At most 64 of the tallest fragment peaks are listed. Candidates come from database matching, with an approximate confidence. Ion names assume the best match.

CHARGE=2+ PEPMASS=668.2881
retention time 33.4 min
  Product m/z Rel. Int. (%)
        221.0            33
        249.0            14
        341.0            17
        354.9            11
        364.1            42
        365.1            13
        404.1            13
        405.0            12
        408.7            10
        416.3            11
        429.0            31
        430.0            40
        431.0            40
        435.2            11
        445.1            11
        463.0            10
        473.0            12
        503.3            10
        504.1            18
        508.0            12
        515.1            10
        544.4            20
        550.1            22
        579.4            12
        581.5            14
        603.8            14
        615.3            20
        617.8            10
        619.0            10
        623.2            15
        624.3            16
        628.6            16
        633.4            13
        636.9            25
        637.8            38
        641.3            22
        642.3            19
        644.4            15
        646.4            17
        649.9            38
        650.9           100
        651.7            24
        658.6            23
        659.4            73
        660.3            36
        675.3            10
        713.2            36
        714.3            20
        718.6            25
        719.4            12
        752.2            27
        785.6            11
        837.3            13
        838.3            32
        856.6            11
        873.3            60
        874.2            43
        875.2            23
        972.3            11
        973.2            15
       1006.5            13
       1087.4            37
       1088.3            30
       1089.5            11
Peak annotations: 550.1 y4, 713.2 y5, 873.3 y6, 972.3 y7, 1087.4 y8, 617.8 y9(2+), 249.0 b2, 364.1 b3, 463.0 b4, 623.2 b5, 404.1 y3-18, 445.1 b4-18, 221.0 a2, 435.2 a4, 659.4 parent-18(2+), 365.1 b3 13C, 714.3 y5 13C, 874.2 y6 13C, 1088.3 y8 13C
Call: TFDVC(+57.02)YQQM(+15.99)K
Reliability: 0.99
Chemical formula: C57H86N14O19S2; Calculated mass: 1334.5635 Da; Precursor error: -1.4 ppm; Explained intensity: 35%; Backbone bonds with an ion: 6 of 9; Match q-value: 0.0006; Neutral mass: 1334.562 Da

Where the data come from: The enzyme used for digestion was trypsin. Peptides were fragmented with CID. Low-resolution MS/MS; allow 0.5 m/z on fragment masses.